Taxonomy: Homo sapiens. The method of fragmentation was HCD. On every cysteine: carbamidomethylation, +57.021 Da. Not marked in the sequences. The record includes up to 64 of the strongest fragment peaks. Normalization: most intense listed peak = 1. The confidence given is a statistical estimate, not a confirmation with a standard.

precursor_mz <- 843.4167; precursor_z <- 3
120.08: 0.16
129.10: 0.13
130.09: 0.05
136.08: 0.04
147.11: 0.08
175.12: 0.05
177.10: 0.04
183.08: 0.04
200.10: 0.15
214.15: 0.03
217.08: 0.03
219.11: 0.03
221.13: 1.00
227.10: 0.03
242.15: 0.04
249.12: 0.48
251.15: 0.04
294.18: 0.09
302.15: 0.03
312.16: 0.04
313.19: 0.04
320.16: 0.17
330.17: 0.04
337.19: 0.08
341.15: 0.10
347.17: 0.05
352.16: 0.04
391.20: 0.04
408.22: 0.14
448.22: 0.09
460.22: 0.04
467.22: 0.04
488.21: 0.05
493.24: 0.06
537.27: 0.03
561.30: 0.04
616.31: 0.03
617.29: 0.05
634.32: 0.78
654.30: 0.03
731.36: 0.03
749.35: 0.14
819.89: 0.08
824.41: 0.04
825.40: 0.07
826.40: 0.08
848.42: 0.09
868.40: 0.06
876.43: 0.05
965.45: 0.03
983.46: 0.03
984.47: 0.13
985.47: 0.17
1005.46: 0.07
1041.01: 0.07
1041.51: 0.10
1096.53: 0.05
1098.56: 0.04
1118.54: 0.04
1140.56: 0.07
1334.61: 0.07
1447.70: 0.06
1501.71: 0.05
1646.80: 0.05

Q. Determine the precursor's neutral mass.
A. (m/z − 1.00728) × 3 = 2527.228 Da.

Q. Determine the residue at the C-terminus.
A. Lysine (K)

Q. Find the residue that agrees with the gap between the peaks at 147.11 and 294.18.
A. The match is phenylalanine (F): gap 147.07, residue mass 147.07.

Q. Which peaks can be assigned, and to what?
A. 147.11 y1 +K; 294.18 y2 +F; 408.22 y3 +N; 537.27 y4 +E; 634.32 y5 +P; 749.35 y6 +D; 848.42 y7 +V; 985.47 y8 +H; 493.24 y8++; 1098.56 y9 +L; 1501.71 y12 +CDK; 819.89 y13++ +H; 876.43 y14++ +L; 984.47 y16++ +SE; 1041.01 y17++ +L; 1140.56 y19++ +AQ; 249.12 b2 +TF; 320.16 b3 +A; 448.22 b4 +Q; 561.30 b5 +L; 129.10 y1-H2O; 130.09 y1-NH3; 391.20 y3-NH3; 616.31 y5-H2O; 617.29 y5-NH3; 1096.53 y18-NH3++; 302.15 b3-H2O; 221.13 a2; 200.10 int AQ; 214.15 int QL-CO; 217.08 int SE; 219.11 int FA; 227.10 int PE; 242.15 int QL; 251.15 int LH; 312.16 int VDP; 313.19 int AQL; 330.17 int LSE; 341.15 int PEN; 347.17 int FAQ; 352.16 int HVD; 467.22 int SELH; 488.21 int PENF; 120.08 immonium F; 1041.51 y17++ iso1

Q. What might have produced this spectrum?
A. TFAQLSELHCDKLHVDPENFK
Est. probability: 99%